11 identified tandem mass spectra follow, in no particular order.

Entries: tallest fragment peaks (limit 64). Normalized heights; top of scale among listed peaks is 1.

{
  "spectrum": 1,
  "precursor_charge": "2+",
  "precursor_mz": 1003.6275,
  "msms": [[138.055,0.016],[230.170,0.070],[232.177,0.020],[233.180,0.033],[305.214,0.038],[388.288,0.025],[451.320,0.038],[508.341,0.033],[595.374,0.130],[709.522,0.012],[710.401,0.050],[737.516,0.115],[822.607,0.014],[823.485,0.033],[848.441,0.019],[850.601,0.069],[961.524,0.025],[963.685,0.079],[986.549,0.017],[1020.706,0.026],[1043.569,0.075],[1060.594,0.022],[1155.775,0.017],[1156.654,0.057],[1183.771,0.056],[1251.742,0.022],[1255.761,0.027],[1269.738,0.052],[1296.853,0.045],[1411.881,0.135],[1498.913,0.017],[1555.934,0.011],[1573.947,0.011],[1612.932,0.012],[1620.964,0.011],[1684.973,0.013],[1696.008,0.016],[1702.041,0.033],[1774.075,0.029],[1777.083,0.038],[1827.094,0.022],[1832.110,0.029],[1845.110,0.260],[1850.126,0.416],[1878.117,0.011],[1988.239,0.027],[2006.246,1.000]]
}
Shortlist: {"[TMTpro]-K[TMTpro]ILGYIDSGK[TMTpro]": "firm"}
Mods: a TMTpro tag on the N-terminus, a TMTpro tag on K1 and a TMTpro tag on K10; Intensity explained: 64%; Source protein: aldehyde dehydrogenase (NAD(+)) (ALDH2, A0A9F2R1N7); Neutral mass: 2005.240 Da; Residues whose order the peaks leave open: none
Peaks accounted for: 451.320 [y1 +K[TMTpro]] | 508.341 [y2 +G] | 595.374 [y3 +S] | 710.401 [y4 +D] | 823.485 [y5 +I] | 986.549 [y6 +Y] | 1043.569 [y7 +G] | 1156.654 [y8 +L] | 1269.738 [y9 +I] | 737.516 [b1 +[TMTpro]-K[TMTpro]] | 850.601 [b2 +I] | 963.685 [b3 +L] | 1020.706 [b4 +G] | 1183.771 [b5 +Y] | 1296.853 [b6 +I] | 1411.881 [b7 +D] | 1498.913 [b8 +S] | 1555.934 [b9 +G] | 709.522 [a1] | 822.607 [a2] | 1155.775 [a5] | 2006.246 [precursor] | 305.214 [whole tag]

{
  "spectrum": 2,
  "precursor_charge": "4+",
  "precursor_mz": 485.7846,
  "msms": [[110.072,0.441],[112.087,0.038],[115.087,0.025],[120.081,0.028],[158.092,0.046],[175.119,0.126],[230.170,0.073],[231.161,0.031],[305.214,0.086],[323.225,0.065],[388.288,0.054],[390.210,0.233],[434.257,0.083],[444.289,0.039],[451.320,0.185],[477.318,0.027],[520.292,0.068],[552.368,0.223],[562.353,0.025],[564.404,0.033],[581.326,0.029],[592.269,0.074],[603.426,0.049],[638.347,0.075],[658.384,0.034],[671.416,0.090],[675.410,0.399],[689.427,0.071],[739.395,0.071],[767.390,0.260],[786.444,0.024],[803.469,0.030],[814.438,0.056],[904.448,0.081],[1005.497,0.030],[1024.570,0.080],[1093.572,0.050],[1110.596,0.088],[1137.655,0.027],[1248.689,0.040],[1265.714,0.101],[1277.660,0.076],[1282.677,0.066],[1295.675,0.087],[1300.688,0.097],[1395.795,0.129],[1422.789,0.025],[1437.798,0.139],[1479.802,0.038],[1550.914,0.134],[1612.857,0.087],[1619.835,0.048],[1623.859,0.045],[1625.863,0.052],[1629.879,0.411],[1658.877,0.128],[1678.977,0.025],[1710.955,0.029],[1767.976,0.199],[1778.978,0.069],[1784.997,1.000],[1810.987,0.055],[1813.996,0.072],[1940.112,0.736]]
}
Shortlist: {"[TMTpro]-RVDQLK[TMTpro]SDQSR": "firm"}
Mods: a TMTpro tag on the N-terminus and a TMTpro tag on K6; Intensity explained: 31%; Source protein: Keratin, type II cytoskeletal 1 (KRT1, P04264); Neutral mass: 1939.109 Da; Residues whose order the peaks leave open: V2-D3, S7-D8
Peaks accounted for: 175.119 [y1 +R] | 390.210 [y3 +QS] | 592.269 [y5 +SD] | 1024.570 [y6 +K[TMTpro]] | 1137.655 [y7 +L] | 1265.714 [y8 +Q] | 1479.802 [y10 +VD] | 231.161 [b1++ +[TMTpro]-R] | 675.410 [b3 +VD] | 803.469 [b4 +Q] | 1550.914 [b8] | 1678.977 [b9 +Q] | 158.092 [y1-NH3] | 1248.689 [y8-NH3] | 658.384 [b3-NH3] | 786.444 [b4-NH3] | 1940.112 [precursor] | 112.087 [imm. R-NH3] | 305.214 [whole tag]

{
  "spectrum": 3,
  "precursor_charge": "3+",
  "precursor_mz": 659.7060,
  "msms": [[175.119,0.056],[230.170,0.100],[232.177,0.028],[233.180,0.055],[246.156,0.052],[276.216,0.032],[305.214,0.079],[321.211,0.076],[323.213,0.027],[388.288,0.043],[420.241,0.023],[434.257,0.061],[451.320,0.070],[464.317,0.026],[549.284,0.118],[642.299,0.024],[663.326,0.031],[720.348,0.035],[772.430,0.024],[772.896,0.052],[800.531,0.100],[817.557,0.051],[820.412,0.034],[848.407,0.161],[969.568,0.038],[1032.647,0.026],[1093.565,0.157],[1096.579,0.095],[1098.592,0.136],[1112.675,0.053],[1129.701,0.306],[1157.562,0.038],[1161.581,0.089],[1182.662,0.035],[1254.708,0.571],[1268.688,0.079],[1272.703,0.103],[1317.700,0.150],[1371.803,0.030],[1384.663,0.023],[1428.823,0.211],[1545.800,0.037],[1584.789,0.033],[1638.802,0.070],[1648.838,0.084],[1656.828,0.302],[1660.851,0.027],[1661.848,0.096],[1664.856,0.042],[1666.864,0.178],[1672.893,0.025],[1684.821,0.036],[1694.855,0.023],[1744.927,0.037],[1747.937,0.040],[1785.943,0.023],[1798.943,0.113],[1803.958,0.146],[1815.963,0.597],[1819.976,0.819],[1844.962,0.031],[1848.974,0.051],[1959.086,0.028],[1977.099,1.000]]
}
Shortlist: {"[TMTpro]-EDGGGQPGSAPLRK[TMTpro]": "firm"}
Mods: a TMTpro tag on the N-terminus and a TMTpro tag on K14; Intensity explained: 33%; Source protein: Plasminogen activator inhibitor 1 RNA-binding protein isoform X1 (SERBP1, A0A9F5MV49); Neutral mass: 1976.096 Da; Residues whose order the peaks leave open: G8-A10, P11-R13
Peaks accounted for: 451.320 [y1 +K[TMTpro]] | 817.557 [y4 +PLR] | 1032.647 [y7 +GSA] | 1129.701 [y8 +P] | 1371.803 [y11 +GGQ] | 1428.823 [y12 +G] | 772.430 [y13++ +D] | 434.257 [b1 +[TMTpro]-E] | 549.284 [b2 +D] | 663.326 [b4 +GG] | 720.348 [b5 +G] | 848.407 [b6 +Q] | 800.531 [y4-NH3] | 1112.675 [y8-NH3] | 820.412 [a6] | 1977.099 [precursor] | 305.214 [whole tag]

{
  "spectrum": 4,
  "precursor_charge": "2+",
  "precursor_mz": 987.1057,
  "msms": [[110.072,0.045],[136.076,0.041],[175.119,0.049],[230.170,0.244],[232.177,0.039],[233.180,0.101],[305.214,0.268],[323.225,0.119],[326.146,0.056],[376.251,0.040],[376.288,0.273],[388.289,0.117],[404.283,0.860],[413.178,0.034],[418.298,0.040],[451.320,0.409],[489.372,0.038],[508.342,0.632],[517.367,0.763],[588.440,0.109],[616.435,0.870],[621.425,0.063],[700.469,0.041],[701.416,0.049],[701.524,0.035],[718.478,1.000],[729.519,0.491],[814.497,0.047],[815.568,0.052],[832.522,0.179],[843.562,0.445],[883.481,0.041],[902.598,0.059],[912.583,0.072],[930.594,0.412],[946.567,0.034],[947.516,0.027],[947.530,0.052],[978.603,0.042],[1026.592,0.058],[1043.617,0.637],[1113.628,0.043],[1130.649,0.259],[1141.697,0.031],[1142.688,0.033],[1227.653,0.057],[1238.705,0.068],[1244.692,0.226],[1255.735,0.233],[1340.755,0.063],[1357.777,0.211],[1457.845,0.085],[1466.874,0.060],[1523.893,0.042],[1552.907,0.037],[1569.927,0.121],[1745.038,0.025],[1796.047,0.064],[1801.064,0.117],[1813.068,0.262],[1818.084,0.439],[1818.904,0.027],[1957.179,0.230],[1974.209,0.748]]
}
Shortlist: {"[TMTpro]-VLVLNSPNNPLGK[TMTpro]": "firm"}
Mods: a TMTpro tag on the N-terminus and a TMTpro tag on K13; Intensity explained: 74%; Source protein: Kynurenine--oxoglutarate transaminase 1 (KYAT1, A0A9F2R1F5); Neutral mass: 1972.197 Da; Residues whose order the peaks leave open: none
Peaks accounted for: 451.320 [y1 +K[TMTpro]] | 508.342 [y2 +G] | 621.425 [y3 +L] | 718.478 [y4 +P] | 832.522 [y5 +N] | 946.567 [y6 +N] | 1043.617 [y7 +P] | 1130.649 [y8 +S] | 1244.692 [y9 +N] | 1357.777 [y10 +L] | 1569.927 [y12 +LV] | 404.283 [b1 +[TMTpro]-V] | 517.367 [b2 +L] | 616.435 [b3 +V] | 729.519 [b4 +L] | 843.562 [b5 +N] | 930.594 [b6 +S] | 1141.697 [b8 +PN] | 1255.735 [b9 +N] | 700.469 [y4-H2O] | 1026.592 [y7-NH3] | 1113.628 [y8-NH3] | 1340.755 [y10-NH3] | 1552.907 [y12-NH3] | 912.583 [b6-H2O] | 1238.705 [b9-NH3] | 376.288 [a1] | 489.372 [a2] | 588.440 [a3] | 701.524 [a4] | 815.568 [a5] | 902.598 [a6] | 326.146 [internal-PNN] | 413.178 [internal-NSPN] | 305.214 [whole tag]

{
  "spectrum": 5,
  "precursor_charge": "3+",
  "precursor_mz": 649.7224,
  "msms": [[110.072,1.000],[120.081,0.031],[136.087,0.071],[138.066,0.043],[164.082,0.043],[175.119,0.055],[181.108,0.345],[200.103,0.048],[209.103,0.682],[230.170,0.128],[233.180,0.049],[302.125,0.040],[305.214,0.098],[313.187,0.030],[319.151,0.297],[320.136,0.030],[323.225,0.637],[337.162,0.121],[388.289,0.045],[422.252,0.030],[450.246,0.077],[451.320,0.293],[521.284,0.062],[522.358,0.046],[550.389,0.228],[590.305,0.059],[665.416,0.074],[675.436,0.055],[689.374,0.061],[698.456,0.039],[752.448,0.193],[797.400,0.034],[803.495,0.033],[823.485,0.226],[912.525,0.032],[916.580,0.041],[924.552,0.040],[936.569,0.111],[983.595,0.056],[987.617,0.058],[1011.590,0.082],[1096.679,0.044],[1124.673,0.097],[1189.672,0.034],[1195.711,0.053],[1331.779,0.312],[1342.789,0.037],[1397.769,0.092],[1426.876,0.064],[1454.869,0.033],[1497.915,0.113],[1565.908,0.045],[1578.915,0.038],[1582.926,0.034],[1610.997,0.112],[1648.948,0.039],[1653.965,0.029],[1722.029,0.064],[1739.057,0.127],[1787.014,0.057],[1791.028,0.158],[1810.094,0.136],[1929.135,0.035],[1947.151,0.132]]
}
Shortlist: {"[TMTpro]-HAQLASVLASDVK[TMTpro]": "firm"}
Mods: a TMTpro tag on the N-terminus and a TMTpro tag on K13; Intensity explained: 37%; Source protein: Nebulette isoform X1 (NEBL, A0A9F2NVJ8); Neutral mass: 1946.145 Da; Residues whose order the peaks leave open: H1-S6
Peaks accounted for: 451.320 [y1 +K[TMTpro]] | 550.389 [y2 +V] | 665.416 [y3 +D] | 752.448 [y4 +S] | 823.485 [y5 +A] | 936.569 [y6 +L] | 912.525 [b6] | 1011.590 [b7 +V] | 1124.673 [b8 +L] | 1195.711 [b9 +A] | 1397.769 [b11 +SD] | 983.595 [a7] | 1096.679 [a8] | 1947.151 [precursor] | 313.187 [internal-AQL] | 110.072 [imm. H] | 305.214 [whole tag]

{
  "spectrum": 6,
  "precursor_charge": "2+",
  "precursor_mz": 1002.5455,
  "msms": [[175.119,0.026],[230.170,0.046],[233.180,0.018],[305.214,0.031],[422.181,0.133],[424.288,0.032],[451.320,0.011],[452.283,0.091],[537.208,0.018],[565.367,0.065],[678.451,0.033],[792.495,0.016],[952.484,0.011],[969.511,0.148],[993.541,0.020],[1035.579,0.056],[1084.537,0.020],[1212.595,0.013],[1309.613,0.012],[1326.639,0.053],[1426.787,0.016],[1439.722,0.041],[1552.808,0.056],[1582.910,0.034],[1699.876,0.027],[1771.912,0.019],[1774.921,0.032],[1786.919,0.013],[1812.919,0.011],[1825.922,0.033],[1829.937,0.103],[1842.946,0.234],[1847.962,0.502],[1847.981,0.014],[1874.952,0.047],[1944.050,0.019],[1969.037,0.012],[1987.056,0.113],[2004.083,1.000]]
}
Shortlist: {"[TMTpro]-FLLNQDK[TMTpro]DC[Carbamidomethyl]SR": "firm"}
Mods: a TMTpro tag on the N-terminus, a TMTpro tag on K7 and carbamidomethylation on C9; Intensity explained: 60%; Source protein: Protein-glutamine gamma-glutamyltransferase 2 (TGM2, A0A9F3QUC0); Neutral mass: 2003.076 Da; Residues whose order the peaks leave open: C9-S10
Peaks accounted for: 175.119 [y1 +R] | 422.181 [y3 +C[Carbamidomethyl]S] | 537.208 [y4 +D] | 969.511 [y5 +K[TMTpro]] | 1084.537 [y6 +D] | 1212.595 [y7 +Q] | 1326.639 [y8 +N] | 1439.722 [y9 +L] | 1552.808 [y10 +L] | 452.283 [b1 +[TMTpro]-F] | 565.367 [b2 +L] | 678.451 [b3 +L] | 792.495 [b4 +N] | 1035.579 [b6 +QD] | 1582.910 [b8 +K[TMTpro]D] | 952.484 [y5-NH3] | 1309.613 [y8-NH3] | 424.288 [a1] | 993.541 [precursor-H2O++] | 2004.083 [precursor] | 305.214 [whole tag]

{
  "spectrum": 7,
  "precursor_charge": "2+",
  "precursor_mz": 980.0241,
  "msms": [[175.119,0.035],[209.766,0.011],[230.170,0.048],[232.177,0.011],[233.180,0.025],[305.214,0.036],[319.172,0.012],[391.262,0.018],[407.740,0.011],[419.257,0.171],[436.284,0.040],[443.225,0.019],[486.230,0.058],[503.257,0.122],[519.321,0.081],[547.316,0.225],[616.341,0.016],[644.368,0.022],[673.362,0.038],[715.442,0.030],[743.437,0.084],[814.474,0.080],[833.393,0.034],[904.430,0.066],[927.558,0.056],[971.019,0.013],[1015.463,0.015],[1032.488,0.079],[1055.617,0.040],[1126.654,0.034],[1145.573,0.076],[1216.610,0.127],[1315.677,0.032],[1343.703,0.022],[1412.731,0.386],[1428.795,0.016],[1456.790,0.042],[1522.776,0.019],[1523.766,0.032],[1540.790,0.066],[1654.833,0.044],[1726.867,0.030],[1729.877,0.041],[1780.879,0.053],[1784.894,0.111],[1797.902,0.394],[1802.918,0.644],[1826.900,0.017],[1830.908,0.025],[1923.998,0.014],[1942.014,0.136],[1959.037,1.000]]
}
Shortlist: {"[TMTpro]-NQPVALQAC[Carbamidomethyl]GLPSGSR": "firm"}
Mods: a TMTpro tag on the N-terminus and carbamidomethylation on C9; Intensity explained: 66%; Source protein: L-methionine (R)-S-oxide reductase (LOC103063984, A0A9F2R672); Neutral mass: 1958.034 Da; Residues whose order the peaks leave open: P12-S13, G14-S15
Peaks accounted for: 175.119 [y1 +R] | 319.172 [y3 +GS] | 503.257 [y5 +PS] | 616.341 [y6 +L] | 673.362 [y7 +G] | 833.393 [y8 +C[Carbamidomethyl]] | 904.430 [y9 +A] | 1032.488 [y10 +Q] | 1145.573 [y11 +L] | 1216.610 [y12 +A] | 1315.677 [y13 +V] | 1412.731 [y14 +P] | 1540.790 [y15 +Q] | 419.257 [b1 +[TMTpro]-N] | 547.316 [b2 +Q] | 644.368 [b3 +P] | 743.437 [b4 +V] | 814.474 [b5 +A] | 927.558 [b6 +L] | 1055.617 [b7 +Q] | 1126.654 [b8 +A] | 1343.703 [b10 +C[Carbamidomethyl]G] | 1456.790 [b11 +L] | 486.230 [y5-NH3] | 1015.463 [y10-NH3] | 1522.776 [y15-H2O] | 1523.766 [y15-NH3] | 391.262 [a1] | 519.321 [a2] | 715.442 [a4] | 1428.795 [a11] | 971.019 [precursor-H2O++] | 1959.037 [precursor] | 305.214 [whole tag]

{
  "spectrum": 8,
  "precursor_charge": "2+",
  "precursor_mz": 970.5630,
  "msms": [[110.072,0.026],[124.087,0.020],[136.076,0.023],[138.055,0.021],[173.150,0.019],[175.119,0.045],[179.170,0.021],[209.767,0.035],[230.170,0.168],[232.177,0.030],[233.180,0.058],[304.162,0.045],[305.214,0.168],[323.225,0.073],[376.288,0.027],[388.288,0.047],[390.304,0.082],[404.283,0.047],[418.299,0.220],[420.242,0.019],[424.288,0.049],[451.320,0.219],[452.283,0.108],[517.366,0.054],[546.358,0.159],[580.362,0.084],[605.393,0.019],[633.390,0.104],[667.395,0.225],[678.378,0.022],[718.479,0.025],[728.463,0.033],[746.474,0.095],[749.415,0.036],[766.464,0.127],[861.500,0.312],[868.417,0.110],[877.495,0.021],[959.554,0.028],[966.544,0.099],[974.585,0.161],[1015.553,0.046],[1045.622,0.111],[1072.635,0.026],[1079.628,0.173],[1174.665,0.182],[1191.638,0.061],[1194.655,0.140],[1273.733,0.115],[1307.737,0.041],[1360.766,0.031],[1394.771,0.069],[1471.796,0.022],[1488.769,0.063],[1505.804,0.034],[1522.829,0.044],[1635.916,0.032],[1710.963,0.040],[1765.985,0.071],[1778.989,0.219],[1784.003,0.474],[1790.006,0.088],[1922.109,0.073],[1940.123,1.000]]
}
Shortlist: {"[TMTpro]-LQSLDLAEVSEK[TMTpro]": "firm"}
Mods: a TMTpro tag on the N-terminus and a TMTpro tag on K12; Intensity explained: 64%; Source protein: Laminin subunit beta-1 isoform X1 (LAMB1, A0A9F2N2G9); Neutral mass: 1939.111 Da; Residues whose order the peaks leave open: none
Peaks accounted for: 451.320 [y1 +K[TMTpro]] | 580.362 [y2 +E] | 667.395 [y3 +S] | 766.464 [y4 +V] | 966.544 [y6 +AE] | 1079.628 [y7 +L] | 1194.655 [y8 +D] | 1307.737 [y9 +L] | 1394.771 [y10 +S] | 1522.829 [y11 +Q] | 418.299 [b1 +[TMTpro]-L] | 546.358 [b2 +Q] | 633.390 [b3 +S] | 746.474 [b4 +L] | 861.500 [b5 +D] | 974.585 [b6 +L] | 1045.622 [b7 +A] | 1174.665 [b8 +E] | 1273.733 [b9 +V] | 1360.766 [b10 +S] | 877.495 [y5-H2O] | 1505.804 [y11-NH3] | 728.463 [b4-H2O] | 1471.796 [b11-H2O] | 390.304 [a1] | 605.393 [a3] | 718.479 [a4] | 1940.123 [precursor] | 305.214 [whole tag]

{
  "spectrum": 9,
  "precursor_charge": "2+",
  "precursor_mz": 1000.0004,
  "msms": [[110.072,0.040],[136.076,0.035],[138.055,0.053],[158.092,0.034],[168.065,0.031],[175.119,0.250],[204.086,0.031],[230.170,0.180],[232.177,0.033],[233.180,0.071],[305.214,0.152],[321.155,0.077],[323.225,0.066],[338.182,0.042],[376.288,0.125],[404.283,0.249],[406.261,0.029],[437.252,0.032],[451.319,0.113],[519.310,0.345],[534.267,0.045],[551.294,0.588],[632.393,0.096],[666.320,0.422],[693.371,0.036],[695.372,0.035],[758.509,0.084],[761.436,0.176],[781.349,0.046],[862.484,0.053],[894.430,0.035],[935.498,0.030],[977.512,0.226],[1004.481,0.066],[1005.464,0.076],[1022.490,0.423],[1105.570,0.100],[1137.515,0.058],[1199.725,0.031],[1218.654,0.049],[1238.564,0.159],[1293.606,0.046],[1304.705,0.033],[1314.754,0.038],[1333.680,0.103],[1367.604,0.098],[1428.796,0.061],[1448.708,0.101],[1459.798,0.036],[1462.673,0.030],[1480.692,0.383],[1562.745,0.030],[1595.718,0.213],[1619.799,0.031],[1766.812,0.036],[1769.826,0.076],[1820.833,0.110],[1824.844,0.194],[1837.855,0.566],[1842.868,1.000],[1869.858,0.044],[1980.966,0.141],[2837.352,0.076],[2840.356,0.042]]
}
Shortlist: {"[TMTpro]-VDLETDQLDDNVYR": "firm"}
Mods: a TMTpro tag on the N-terminus; Intensity explained: 59%; Source protein: Ras-associating and dilute domain-containing protein (RADIL, A0A9F5J3Q5); Neutral mass: 1997.986 Da; Residues whose order the peaks leave open: none
Peaks accounted for: 175.119 [y1 +R] | 338.182 [y2 +Y] | 437.252 [y3 +V] | 551.294 [y4 +N] | 666.320 [y5 +D] | 781.349 [y6 +D] | 894.430 [y7 +L] | 1022.490 [y8 +Q] | 1137.515 [y9 +D] | 1238.564 [y10 +T] | 1367.604 [y11 +E] | 1480.692 [y12 +L] | 1595.718 [y13 +D] | 404.283 [b1 +[TMTpro]-V] | 519.310 [b2 +D] | 632.393 [b3 +L] | 761.436 [b4 +E] | 862.484 [b5 +T] | 977.512 [b6 +D] | 1105.570 [b7 +Q] | 1218.654 [b8 +L] | 1333.680 [b9 +D] | 1448.708 [b10 +D] | 1562.745 [b11 +N] | 158.092 [y1-NH3] | 321.155 [y2-NH3] | 534.267 [y4-NH3] | 1004.481 [y8-H2O] | 1005.464 [y8-NH3] | 1462.673 [y12-H2O] | 376.288 [a1] | 136.076 [imm. Y] | 305.214 [whole tag]

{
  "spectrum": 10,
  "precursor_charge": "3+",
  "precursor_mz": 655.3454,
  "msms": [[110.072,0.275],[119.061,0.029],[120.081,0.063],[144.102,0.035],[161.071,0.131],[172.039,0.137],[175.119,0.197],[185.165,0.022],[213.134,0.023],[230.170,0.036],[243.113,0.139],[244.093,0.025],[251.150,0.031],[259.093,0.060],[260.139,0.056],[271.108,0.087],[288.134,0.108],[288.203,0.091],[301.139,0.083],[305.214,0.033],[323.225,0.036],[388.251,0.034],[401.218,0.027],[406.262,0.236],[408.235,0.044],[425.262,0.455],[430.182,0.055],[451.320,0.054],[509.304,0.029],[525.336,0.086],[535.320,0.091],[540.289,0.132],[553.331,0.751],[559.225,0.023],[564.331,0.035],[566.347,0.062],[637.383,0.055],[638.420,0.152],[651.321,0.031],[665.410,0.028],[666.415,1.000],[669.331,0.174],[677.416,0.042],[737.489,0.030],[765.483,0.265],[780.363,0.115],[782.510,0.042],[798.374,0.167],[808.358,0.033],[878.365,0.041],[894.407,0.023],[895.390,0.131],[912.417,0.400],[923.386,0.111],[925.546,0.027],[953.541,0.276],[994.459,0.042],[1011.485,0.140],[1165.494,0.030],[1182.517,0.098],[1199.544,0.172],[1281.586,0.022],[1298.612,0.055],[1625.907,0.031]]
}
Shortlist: {"[TMTpro]-TFLVWINEEDHTR": "good"}
Mods: a TMTpro tag on the N-terminus; Intensity explained: 48%; Source protein: Creatine kinase U-type, mitochondrial (LOC103062242, A0A9F2R855); Neutral mass: 1963.014 Da; Residues whose order the peaks leave open: W5-T12
Peaks accounted for: 175.119 [y1 +R] | 1199.544 [y9] | 1298.612 [y10 +V] | 406.262 [b1 +[TMTpro]-T] | 553.331 [b2 +F] | 666.415 [b3 +L] | 765.483 [b4 +V] | 1182.517 [y9-NH3] | 1281.586 [y10-NH3] | 535.320 [b2-H2O] | 525.336 [a2] | 638.420 [a3] | 737.489 [a4] | 244.093 [internal-NE] | 259.093 [internal-EE] | 110.072 [imm. H] | 120.081 [imm. F] | 305.214 [whole tag]

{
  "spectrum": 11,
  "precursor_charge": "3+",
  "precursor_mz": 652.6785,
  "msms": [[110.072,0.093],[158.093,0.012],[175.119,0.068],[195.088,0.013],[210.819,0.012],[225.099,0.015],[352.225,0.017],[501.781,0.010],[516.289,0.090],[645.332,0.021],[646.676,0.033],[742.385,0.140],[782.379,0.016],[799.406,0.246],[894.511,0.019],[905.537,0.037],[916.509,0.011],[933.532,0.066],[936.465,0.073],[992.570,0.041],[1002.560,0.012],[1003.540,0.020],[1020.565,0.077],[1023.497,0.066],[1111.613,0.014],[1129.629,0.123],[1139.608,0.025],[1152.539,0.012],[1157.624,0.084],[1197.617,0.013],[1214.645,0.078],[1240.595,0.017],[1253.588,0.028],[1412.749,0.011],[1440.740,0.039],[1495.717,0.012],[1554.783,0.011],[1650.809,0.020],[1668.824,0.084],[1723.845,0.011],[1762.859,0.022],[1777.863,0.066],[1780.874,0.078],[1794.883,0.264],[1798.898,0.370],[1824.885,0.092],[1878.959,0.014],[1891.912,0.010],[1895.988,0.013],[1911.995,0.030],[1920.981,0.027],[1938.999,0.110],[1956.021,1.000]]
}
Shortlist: {"[TMTpro]-RLETESHGPEGGNLR": "firm"}
Mods: a TMTpro tag on the N-terminus; Intensity explained: 69%; Source protein: Small VCP/p97-interacting protein (SVIP, A0A9F2R5X2); Neutral mass: 1955.014 Da; Residues whose order the peaks leave open: L2-E3
Peaks accounted for: 175.119 [y1 +R] | 516.289 [y5] | 645.332 [y6 +E] | 742.385 [y7 +P] | 799.406 [y8 +G] | 936.465 [y9 +H] | 1023.497 [y10 +S] | 1152.539 [y11 +E] | 1253.588 [y12 +T] | 1495.717 [y14 +LE] | 352.225 [b3++ +[TMTpro]-RLE] | 933.532 [b5 +TE] | 1020.565 [b6 +S] | 1157.624 [b7 +H] | 1214.645 [b8 +G] | 1440.740 [b10 +PE] | 1554.783 [b12 +GG] | 1668.824 [b13 +N] | 158.093 [y1-NH3] | 782.379 [y8-NH3] | 916.509 [b5-NH3] | 1002.560 [b6-H2O] | 1003.540 [b6-NH3] | 501.781 [b6-H2O++] | 1139.608 [b7-H2O] | 1197.617 [b8-NH3] | 1650.809 [b13-H2O] | 905.537 [a5] | 992.570 [a6] | 1129.629 [a7] | 1412.749 [a10] | 646.676 [precursor-H2O+++] | 1956.021 [precursor] | 110.072 [imm. H]

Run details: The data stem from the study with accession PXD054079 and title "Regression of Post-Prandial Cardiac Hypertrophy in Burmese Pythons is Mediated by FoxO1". Organism of origin: Python bivittatus. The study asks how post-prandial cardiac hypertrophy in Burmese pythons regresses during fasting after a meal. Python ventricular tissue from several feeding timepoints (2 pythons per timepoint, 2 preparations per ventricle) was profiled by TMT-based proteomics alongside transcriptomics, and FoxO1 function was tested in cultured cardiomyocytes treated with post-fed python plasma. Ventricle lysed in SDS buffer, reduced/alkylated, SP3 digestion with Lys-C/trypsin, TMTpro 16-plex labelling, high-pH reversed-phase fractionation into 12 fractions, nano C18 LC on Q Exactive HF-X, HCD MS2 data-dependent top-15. Peptides were produced with trypsin as the protease. The instrument was Q Exactive HF-X. Fragment peaks have been charge-reduced to 1+ wherever their charge could be determined.